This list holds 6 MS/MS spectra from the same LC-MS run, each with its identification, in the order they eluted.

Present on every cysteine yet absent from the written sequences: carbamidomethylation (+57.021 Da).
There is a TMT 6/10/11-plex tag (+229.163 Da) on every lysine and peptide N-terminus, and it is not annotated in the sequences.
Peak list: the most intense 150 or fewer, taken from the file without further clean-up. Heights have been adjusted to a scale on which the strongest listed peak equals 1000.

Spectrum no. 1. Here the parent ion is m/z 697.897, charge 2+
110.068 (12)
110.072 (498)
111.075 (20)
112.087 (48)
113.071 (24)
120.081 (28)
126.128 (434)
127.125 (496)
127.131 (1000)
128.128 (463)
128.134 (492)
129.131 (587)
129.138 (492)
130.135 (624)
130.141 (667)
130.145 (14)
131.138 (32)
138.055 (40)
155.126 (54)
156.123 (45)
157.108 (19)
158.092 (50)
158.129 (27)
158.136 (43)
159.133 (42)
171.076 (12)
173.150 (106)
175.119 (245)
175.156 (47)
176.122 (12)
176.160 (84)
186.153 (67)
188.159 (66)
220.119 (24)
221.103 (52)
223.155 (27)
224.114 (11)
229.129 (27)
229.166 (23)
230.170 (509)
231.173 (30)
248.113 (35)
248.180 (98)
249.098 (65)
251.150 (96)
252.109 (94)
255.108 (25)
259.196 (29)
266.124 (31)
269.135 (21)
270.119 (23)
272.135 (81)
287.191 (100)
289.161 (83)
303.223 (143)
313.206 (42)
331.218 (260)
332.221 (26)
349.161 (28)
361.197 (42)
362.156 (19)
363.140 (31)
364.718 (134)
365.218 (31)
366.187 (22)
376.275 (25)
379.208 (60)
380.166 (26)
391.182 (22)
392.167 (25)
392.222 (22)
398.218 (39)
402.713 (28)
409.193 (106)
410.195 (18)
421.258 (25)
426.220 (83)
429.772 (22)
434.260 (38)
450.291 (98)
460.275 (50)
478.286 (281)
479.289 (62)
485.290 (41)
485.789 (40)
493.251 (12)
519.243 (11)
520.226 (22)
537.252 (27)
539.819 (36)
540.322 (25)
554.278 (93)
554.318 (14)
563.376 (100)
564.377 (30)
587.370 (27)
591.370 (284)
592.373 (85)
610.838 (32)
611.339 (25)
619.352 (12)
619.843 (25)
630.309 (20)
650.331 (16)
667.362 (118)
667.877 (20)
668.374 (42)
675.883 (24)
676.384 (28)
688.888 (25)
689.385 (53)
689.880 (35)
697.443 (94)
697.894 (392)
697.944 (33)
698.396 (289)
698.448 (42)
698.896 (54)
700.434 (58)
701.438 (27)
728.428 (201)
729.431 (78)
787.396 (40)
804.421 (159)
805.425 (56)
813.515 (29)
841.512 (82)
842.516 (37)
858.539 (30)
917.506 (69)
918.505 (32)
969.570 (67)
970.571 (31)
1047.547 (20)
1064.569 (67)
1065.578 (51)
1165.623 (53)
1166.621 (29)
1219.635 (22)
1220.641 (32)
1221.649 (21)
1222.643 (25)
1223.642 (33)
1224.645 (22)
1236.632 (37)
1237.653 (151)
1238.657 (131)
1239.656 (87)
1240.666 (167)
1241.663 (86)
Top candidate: TFIHLQHNR
Estimated probability: 99%
Also possible: none close
Explained peaks:
ion	m/z
reporter	127.13
reporter	130.14
reporter	130.14
reporter	129.13
whole tag	230.17
immonium H	110.07
reporter	127.13
reporter	128.13
reporter	129.14
reporter	128.13
reporter	126.13
parent²⁺	697.89
parent²⁺ isotope	698.40
b3	591.37
b2	478.29
b1	331.22
y1	175.12
b4	728.43
y6	804.42
a1	303.22
b4²⁺	364.72
y5	667.36
y3-NH3	409.19
a3	563.38
a2	450.29
internal IH	251.15
internal HN	252.11
y4	554.28
b3 isotope	592.37
y3	426.22
y2	289.16
b5	841.51
y2-NH3	272.14
b4 isotope	729.43
y7	917.51
b6	969.57
y8	1064.57
b2 isotope	479.29
internal HLQ	379.21
a4	700.43
y6 isotope	805.43
parent²⁺ 2nd isotope	698.90
parent-NH3²⁺	689.39
y8 isotope	1065.58
y1-NH3	158.09
b2-H2O	460.28
immonium R-NH3	112.09
b6²⁺	485.29
y6-NH3	787.40
b6²⁺ isotope	485.79
internal FIH	398.22
b5 isotope	842.52
parent-NH3²⁺ isotope	689.88
reporter	131.14
y7 isotope	918.51
b8²⁺	610.84
internal QH	266.12
b6 isotope	970.57
b4²⁺ isotope	365.22
a3 isotope	564.38
whole tag isotope	231.17
a5	813.52
immonium F	120.08
y6²⁺	402.71
y4-NH3	537.25
a4 isotope	701.44
internal IH-CO	223.16
b1 isotope	332.22
internal QHN	380.17
b5²⁺	421.26
b8²⁺ isotope	611.34
parent-H2O²⁺	688.89
y8-NH3	1047.55
immonium H isotope	111.08
y1-H2O	157.11
y3-NH3 isotope	410.20
y5-NH3	650.33
reporter	130.15
internal LQHN	493.25
y1 isotope	176.12
internal HN-CO	224.11

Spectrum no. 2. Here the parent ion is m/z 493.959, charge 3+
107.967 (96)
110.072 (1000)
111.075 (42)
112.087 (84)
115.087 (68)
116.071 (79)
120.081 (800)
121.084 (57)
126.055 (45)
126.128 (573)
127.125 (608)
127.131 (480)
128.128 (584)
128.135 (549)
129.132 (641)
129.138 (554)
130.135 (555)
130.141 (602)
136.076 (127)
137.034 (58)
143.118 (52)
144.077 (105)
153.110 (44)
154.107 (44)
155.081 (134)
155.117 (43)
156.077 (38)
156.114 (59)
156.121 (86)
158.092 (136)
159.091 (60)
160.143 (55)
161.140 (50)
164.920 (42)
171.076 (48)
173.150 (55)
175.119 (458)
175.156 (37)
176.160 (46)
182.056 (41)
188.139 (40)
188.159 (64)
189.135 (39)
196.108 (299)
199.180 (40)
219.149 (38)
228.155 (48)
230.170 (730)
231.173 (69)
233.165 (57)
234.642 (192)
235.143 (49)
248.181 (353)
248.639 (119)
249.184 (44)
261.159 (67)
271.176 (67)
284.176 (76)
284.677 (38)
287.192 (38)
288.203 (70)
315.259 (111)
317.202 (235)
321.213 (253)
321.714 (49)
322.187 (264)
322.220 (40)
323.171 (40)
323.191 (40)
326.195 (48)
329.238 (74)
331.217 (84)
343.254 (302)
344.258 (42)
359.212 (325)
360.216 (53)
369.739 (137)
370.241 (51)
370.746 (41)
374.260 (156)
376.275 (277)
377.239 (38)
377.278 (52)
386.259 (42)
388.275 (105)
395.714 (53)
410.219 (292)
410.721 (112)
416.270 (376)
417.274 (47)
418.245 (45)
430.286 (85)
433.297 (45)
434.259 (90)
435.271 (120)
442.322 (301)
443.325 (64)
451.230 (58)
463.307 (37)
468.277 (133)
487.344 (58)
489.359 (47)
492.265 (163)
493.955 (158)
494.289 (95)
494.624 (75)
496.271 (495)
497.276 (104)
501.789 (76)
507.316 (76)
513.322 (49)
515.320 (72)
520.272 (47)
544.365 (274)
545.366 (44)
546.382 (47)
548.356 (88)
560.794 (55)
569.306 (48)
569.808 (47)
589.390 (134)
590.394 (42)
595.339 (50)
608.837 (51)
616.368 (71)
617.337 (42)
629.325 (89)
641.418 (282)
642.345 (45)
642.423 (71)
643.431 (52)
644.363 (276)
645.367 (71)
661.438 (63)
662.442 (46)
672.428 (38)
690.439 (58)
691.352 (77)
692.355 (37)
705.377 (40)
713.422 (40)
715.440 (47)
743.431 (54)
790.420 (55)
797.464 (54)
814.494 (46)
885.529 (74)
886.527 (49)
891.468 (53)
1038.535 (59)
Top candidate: EHVAH(+15.99)LLFLR
Estimated probability: 90%
Also possible: none close
Explained peaks:
ion	m/z
immonium H	110.07
immonium F	120.08
whole tag	230.17
reporter	129.13
reporter	127.13
reporter	130.14
reporter	128.13
reporter	126.13
reporter	130.14
reporter	129.14
reporter	128.14
b2	496.27
reporter	127.13
y1	175.12
b1	359.21
b5²⁺	410.22
parent³⁺	493.96
y1-NH3	158.09
a2	468.28
y3	435.27
b2²⁺	248.64
b5²⁺ isotope	410.72
b2 isotope	497.28
parent³⁺ isotope	494.29
y4	548.36
immonium R-NH3	112.09
parent³⁺ 2nd isotope	494.62
y7	885.53
y2	288.20
whole tag isotope	231.17
y2-NH3	271.18
y5	661.44
immonium F isotope	121.08
y6-NH3	797.46
b1 isotope	360.22
b3	595.34
y7 isotope	886.53
y6	814.49
y5 isotope	662.44
y3-NH3	418.25
immonium H isotope	111.08

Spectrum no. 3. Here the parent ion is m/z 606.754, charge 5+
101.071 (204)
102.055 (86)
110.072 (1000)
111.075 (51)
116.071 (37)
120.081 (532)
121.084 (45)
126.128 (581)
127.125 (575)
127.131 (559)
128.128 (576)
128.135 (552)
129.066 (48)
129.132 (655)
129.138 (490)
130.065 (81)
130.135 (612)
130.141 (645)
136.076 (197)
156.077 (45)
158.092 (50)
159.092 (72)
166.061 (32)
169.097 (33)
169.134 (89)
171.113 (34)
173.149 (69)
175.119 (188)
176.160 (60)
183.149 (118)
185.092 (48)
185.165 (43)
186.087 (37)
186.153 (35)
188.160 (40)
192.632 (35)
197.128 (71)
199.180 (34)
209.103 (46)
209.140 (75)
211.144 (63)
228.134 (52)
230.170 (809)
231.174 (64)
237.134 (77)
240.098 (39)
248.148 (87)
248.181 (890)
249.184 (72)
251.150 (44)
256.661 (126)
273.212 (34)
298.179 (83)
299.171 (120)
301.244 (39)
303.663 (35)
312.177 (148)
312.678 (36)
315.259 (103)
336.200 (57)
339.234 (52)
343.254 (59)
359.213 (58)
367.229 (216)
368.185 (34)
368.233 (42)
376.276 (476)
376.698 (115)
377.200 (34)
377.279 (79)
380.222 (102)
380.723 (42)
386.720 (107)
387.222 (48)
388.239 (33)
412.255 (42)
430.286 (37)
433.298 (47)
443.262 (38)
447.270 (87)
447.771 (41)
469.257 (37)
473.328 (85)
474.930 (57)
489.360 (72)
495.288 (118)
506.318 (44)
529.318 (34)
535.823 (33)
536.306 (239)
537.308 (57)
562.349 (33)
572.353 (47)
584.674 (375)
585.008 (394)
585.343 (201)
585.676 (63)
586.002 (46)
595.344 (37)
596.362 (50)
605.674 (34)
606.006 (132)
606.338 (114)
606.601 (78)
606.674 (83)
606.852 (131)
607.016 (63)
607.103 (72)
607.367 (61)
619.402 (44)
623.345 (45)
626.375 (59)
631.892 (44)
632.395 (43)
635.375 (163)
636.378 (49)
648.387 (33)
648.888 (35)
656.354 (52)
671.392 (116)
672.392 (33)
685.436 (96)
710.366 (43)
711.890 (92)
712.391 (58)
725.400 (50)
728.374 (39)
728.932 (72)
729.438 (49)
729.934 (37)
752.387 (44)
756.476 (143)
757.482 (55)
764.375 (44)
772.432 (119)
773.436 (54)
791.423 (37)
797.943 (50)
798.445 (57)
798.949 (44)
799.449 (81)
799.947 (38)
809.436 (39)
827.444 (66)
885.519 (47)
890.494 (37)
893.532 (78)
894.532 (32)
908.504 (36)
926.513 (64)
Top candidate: HQQEPTKDPVILNALLHVCK isolated at M+2
Estimated probability: 98%
Also possible: none close
Explained peaks:
ion	m/z
immonium H	110.07
whole tag	230.17
reporter	129.13
reporter	130.14
reporter	130.14
reporter	126.13
reporter	128.13
reporter	127.13
reporter	127.13
reporter	128.14
reporter	129.14
y1	376.28
y2	536.31
b1	367.23
immonium Q	101.07
y3	635.38
b3²⁺	312.18
internal LNA	299.17
y4	772.43
b2	495.29
internal PTKD	671.39
b4²⁺	376.70
y4²⁺	386.72
b8²⁺	711.89
b2²⁺	248.15
immonium E	102.06
y1 isotope	377.28
whole tag isotope	231.17
b8²⁺ isotope	712.39
b8³⁺	474.93
y2 isotope	537.31
y4 isotope	773.44
a1	339.23
immonium H isotope	111.08
y3 isotope	636.38
y4²⁺ isotope	387.22
y5	885.52
b3	623.35
b4	752.39
b1 isotope	368.23
internal ILNA	412.26
y5²⁺	443.26
b3²⁺ isotope	312.68
b3-NH3²⁺	303.66
y9²⁺	648.89
b4-NH3²⁺	368.19
b4²⁺ isotope	377.20
internal PTKD isotope	672.39

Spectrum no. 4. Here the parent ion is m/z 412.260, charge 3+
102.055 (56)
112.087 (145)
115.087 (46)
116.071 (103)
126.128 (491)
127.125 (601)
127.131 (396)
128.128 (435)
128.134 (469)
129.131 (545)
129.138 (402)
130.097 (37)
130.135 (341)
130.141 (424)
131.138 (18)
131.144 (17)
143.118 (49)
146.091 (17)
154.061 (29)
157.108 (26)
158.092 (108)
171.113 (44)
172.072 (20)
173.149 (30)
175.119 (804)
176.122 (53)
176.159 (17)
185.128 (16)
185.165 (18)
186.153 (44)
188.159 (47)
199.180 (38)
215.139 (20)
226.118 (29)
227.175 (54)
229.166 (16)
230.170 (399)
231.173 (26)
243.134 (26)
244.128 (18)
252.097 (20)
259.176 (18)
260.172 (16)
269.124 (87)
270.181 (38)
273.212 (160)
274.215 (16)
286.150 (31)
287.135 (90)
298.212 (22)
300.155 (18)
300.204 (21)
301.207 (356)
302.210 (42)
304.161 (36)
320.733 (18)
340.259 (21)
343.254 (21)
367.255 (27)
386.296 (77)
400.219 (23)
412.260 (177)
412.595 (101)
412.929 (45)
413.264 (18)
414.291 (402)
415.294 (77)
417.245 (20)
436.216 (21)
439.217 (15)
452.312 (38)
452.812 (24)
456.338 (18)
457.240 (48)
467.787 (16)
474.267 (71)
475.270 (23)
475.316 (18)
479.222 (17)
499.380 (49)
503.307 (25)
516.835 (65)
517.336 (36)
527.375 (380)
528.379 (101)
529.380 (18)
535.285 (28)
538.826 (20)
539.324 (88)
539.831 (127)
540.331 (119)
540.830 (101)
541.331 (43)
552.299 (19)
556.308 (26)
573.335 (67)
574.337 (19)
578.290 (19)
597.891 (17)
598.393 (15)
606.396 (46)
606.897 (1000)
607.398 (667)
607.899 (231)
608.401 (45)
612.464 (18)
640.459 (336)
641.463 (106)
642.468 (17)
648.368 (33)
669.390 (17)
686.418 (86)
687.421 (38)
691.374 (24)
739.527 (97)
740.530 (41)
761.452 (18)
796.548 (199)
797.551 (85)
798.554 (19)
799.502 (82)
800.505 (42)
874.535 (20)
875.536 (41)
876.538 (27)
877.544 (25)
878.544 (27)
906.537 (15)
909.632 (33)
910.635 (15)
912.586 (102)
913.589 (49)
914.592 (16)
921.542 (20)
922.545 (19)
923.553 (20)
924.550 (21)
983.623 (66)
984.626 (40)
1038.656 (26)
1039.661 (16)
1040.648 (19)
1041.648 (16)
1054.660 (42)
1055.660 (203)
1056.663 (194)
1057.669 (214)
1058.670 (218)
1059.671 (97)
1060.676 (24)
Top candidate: ALILVGLER + a sodium ion in place of a proton (+21.982 Da) (site open)
Estimated probability: 90%
Also possible: none close
Explained peaks:
ion	m/z
y1	175.12
reporter	127.13
reporter	129.13
reporter	126.13
reporter	128.13
reporter	128.13
reporter	130.14
b2	414.29
reporter	129.14
whole tag	230.17
reporter	127.13
b3	527.38
b1	301.21
reporter	130.14
b4	640.46
b6	796.55
parent³⁺	412.26
a1	273.21
immonium R-NH3	112.09
y1-NH3	158.09
b4 isotope	641.46
b3 isotope	528.38
parent³⁺ isotope	412.60
b5	739.53
b6 isotope	797.55
a2	386.30
b2 isotope	415.29
y1 isotope	176.12
a3	499.38
parent³⁺ 2nd isotope	412.93
b1 isotope	302.21
b5 isotope	740.53
internal LVG	270.18
b7	909.63
y1-H2O	157.11
whole tag isotope	231.17
y6-NH3	691.37
internal LIL	340.26
b6 2nd isotope	798.55
y5-NH3	578.29
reporter	131.14
parent³⁺ 3rd isotope	413.26
b3 2nd isotope	529.38
a4	612.46
reporter	131.14
b4 2nd isotope	642.47
y4-NH3	479.22
y8²⁺	467.79
a1 isotope	274.22
b7 isotope	910.64

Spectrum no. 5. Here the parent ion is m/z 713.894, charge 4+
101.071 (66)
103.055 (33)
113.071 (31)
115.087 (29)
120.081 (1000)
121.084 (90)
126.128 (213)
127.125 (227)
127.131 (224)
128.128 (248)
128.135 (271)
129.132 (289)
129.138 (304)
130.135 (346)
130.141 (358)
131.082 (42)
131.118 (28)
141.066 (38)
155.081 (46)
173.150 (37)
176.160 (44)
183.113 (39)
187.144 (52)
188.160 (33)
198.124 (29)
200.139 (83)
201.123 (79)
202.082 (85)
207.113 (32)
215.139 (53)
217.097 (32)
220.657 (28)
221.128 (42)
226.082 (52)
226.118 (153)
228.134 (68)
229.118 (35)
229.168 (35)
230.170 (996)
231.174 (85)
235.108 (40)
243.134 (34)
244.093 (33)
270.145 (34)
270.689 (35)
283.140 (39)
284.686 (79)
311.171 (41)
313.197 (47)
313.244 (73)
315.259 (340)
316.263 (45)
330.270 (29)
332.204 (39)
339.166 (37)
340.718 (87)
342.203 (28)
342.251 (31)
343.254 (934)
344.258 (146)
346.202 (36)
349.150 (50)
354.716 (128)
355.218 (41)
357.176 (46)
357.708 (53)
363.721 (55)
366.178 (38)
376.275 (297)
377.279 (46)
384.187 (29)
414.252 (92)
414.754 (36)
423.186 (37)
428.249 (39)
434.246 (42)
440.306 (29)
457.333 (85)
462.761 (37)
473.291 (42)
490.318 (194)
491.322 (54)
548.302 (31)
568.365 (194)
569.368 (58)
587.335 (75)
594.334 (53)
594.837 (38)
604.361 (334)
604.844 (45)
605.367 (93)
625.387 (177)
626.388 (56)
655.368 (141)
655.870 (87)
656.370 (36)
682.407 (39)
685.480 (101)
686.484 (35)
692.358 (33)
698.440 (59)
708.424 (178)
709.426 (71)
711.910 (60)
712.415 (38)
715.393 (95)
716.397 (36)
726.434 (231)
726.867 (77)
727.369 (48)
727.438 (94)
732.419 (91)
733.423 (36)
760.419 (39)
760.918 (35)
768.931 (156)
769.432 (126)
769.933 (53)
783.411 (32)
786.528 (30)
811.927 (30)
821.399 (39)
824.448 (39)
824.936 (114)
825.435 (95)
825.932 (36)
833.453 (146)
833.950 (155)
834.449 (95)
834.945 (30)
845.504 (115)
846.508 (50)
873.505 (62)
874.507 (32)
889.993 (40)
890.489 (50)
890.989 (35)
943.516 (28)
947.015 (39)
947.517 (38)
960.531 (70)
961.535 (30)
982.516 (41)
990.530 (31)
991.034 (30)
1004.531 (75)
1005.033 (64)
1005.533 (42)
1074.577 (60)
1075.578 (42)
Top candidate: IPQGTFSNLENLTLLDLQNNK + a sodium ion in place of a proton (+21.982 Da) (site open)
Estimated probability: 90%
Also possible: none close
Explained peaks:
ion	m/z
immonium F	120.08
whole tag	230.17
b1	343.25
reporter	130.14
reporter	130.14
a1	315.26
y3	604.36
reporter	129.14
y1	376.28
reporter	129.13
reporter	128.14
reporter	128.13
b5	726.43
reporter	127.13
reporter	127.13
reporter	126.13
b3	568.37
y2	490.32
b5-H2O	708.42
b4	625.39
y11²⁺	768.93
y12²⁺ isotope	833.95
internal PQ	226.12
y12²⁺	833.45
b1 isotope	344.26
y9²⁺	655.37
y11²⁺ isotope	769.43
y5	845.50
y12-NH3²⁺	824.94
y12-NH3²⁺ isotope	825.44
y12²⁺ 2nd isotope	834.45
b5 isotope	727.44
y3 isotope	605.37
y4	732.42
immonium F isotope	121.08
y9²⁺ isotope	655.87
whole tag isotope	231.17
internal SN	202.08
internal NL-CO	200.14
y3-NH3	587.34
b5-H2O isotope	709.43
b7	960.53
internal NL	228.13
immonium Q	101.07
b6	873.51
b8	1074.58
y10²⁺	711.91
a5	698.44
b3 isotope	569.37
b4 isotope	626.39
y2 isotope	491.32
internal LT	215.14
y11²⁺ 2nd isotope	769.93
internal EN-H2O	226.08
internal LT-CO	187.14
y13²⁺ isotope	890.49
internal FSN	349.15
y5 isotope	846.51
internal NLE	357.18
y1 isotope	377.28
y8²⁺	604.84
a1 isotope	316.26
y2-NH3	473.29
b8 isotope	1075.58
y6	982.52
y13²⁺	889.99
internal FS	235.11
y11-NH3²⁺	760.42
y12-H2O²⁺	824.45
y14²⁺	947.02
internal PQG	283.14
y14²⁺ isotope	947.52
y10²⁺ isotope	712.42
internal NLE-H2O	339.17
y12-NH3²⁺ 2nd isotope	825.93
y9²⁺ 2nd isotope	656.37
y4 isotope	733.42
y11-NH3²⁺ isotope	760.92
y13²⁺ 2nd isotope	890.99
internal LE	243.13
internal EN	244.09
b6 isotope	874.51
internal FS-CO	207.11
internal FS-H2O	217.10
y15²⁺	990.53
y7²⁺	548.30
y12²⁺ 3rd isotope	834.95
b7 isotope	961.54
y15²⁺ isotope	991.03
internal PQ-CO	198.12
internal PQGT	384.19
b2	440.31
b7-NH3	943.52

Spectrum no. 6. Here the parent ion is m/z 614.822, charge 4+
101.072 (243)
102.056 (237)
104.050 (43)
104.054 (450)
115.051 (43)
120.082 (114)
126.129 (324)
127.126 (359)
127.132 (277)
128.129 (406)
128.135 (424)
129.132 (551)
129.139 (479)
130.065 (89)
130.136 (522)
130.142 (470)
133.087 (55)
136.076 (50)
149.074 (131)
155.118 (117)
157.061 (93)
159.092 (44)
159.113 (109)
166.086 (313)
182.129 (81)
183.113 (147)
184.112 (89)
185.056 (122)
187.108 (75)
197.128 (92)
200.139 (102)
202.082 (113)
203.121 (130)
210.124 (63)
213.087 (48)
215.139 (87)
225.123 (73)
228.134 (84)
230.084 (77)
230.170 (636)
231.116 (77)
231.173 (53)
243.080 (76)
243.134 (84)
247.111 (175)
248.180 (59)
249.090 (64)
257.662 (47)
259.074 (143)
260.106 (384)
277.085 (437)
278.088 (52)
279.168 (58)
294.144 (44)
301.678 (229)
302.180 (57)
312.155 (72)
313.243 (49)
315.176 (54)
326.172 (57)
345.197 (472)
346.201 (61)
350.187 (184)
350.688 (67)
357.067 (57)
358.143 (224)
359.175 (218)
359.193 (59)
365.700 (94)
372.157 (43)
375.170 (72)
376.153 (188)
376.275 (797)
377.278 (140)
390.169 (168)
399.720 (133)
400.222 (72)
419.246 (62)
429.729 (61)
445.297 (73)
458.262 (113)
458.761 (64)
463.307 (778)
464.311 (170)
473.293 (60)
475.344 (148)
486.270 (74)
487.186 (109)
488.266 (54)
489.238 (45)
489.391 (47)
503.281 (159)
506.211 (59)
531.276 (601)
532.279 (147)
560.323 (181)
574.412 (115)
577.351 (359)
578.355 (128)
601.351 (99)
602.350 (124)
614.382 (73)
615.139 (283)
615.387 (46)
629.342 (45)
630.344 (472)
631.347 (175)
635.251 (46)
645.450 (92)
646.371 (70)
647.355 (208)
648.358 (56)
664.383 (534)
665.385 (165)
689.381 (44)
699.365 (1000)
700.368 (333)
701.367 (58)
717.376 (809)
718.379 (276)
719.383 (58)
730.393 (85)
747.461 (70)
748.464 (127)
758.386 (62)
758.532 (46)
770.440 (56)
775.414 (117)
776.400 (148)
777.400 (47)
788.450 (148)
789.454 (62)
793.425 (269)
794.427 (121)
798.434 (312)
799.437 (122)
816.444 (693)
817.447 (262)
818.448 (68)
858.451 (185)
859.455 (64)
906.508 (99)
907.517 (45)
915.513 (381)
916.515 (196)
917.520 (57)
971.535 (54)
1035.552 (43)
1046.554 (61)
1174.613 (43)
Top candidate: DWVSVVMQVM(+15.99)ELESNSK isolated at M+1
Estimated probability: 85%
Also possible: DWVSVVM(+15.99)QVMELESNSK isolated at M+1 (15%)
Explained peaks (best match):
ion	m/z
b4-H2O	699.37
b4	717.38
y1	376.28
y2	463.31
b5	816.44
whole tag	230.17
b2	531.28
reporter	129.13
y4	664.38
reporter	130.14
reporter	129.14
b1	345.20
b3	630.34
reporter	130.14
immonium M	104.05
internal M(+15.99)E	277.09
reporter	128.14
reporter	128.13
internal MQ	260.11
b6	915.51
reporter	127.13
y3	577.35
b4-H2O isotope	700.37
reporter	126.13
b5-H2O	798.43
reporter	127.13
b4 isotope	718.38
y5	793.43
b5 isotope	817.45
immonium Q	101.07
immonium E	102.06
internal VM(+15.99)E-H2O	358.14
internal VMQ	359.18
y4-NH3	647.36
b6 isotope	916.52
internal VM(+15.99)E	376.15
y3-NH3	560.32
b3 isotope	631.35
internal VM(+15.99)	247.11
y2 isotope	464.31
internal M(+15.99)EL	390.17
y4 isotope	665.39
a2	503.28
y5-NH3	776.40
a5	788.45
b2 isotope	532.28
internal M(+15.99)E-H2O	259.07
y1 isotope	377.28
internal VM-CO	203.12
y3 isotope	578.36
a3	602.35
b5-H2O isotope	799.44
y5 isotope	794.43
y5-H2O	775.41
internal SN	202.08
internal VS-CO	159.11
internal QV-CO	200.14
y6	906.51
internal EL-CO	215.14
internal EL	243.13
internal QV	228.13
internal VM	231.12
internal VS	187.11
y2-H2O	445.30
internal EL-H2O	225.12
internal QVM(+15.99)	375.17
y4-H2O	646.37
b5 2nd isotope	818.45
internal M(+15.99)E-CO	249.09
a5 isotope	789.45
b7	1046.55
b1 isotope	346.20
internal MQVM(+15.99)	506.21
b4 2nd isotope	719.38
b4-H2O 2nd isotope	701.37
b6 2nd isotope	917.52
y4-NH3 isotope	648.36
whole tag isotope	231.17
internal M(+15.99)E isotope	278.09
y5-NH3 isotope	777.40
internal VM(+15.99)EL	489.24
y6 isotope	907.52
immonium W	159.09
a4	689.38
internal M(+15.99)EL-H2O	372.16
b8	1174.61
y7	1035.55

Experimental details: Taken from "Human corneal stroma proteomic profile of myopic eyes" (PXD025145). The sample material stems from Homo sapiens. Conditions of this sample: run type: fraction series; material: corneal stroma tissue (surgical lenticule); clinical group: myopia; tmt channels: low myopia (3 pools) and high myopia (3 pools); fraction: fraction 14. Digestion enzyme: trypsin. Which instrument and fragmentation? Q Exactive and HCD.